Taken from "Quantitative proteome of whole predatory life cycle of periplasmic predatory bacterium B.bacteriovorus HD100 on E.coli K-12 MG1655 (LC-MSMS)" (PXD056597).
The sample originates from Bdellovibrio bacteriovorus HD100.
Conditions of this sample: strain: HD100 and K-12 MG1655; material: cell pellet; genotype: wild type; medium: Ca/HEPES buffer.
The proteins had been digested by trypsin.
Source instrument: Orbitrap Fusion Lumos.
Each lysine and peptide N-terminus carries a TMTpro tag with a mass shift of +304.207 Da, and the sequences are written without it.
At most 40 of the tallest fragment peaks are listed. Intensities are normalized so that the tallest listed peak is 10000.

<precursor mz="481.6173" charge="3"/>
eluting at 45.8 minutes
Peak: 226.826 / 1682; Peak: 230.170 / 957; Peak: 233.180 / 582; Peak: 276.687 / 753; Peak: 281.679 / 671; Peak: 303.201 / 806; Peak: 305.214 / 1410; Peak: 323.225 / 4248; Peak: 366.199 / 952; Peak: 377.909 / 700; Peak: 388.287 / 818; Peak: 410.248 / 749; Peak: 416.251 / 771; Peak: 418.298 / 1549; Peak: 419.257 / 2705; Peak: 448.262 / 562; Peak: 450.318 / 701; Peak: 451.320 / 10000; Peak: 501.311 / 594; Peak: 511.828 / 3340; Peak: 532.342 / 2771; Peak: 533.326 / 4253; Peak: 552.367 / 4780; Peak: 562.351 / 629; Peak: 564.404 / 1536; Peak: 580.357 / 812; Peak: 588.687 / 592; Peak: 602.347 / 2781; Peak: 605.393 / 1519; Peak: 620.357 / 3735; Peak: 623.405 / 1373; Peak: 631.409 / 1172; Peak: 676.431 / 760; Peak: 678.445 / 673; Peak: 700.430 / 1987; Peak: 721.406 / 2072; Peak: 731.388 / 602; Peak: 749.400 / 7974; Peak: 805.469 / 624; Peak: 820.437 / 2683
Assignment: IDSEAATK (0.99)
Modified residues: only the fixed ones; Theoretical neutral mass: 1441.8274 Da; Precursor error: +1.9 ppm; Bond coverage: 7 of 7; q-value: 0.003; Protein match: Uncharacterized protein (Bd2456, Q6MKE2); Location: 200-207; Species: Bdellovibrio bacteriovorus; Stretches of unproven order: none
Explained peaks: 451.320 is y1 | 552.367 is y2 | 276.687 is y2 2+ | 623.405 is y3 | 418.298 is b1 | 533.326 is b2 | 620.357 is b3 | 749.400 is b4 | 820.437 is b5 | 605.393 is y3-H2O | 303.201 is y3-H2O 2+ | 676.431 is y4-H2O | 805.469 is y5-H2O | 602.347 is b3-H2O | 731.388 is b4-H2O | 721.406 is a4 | 305.214 is intact tag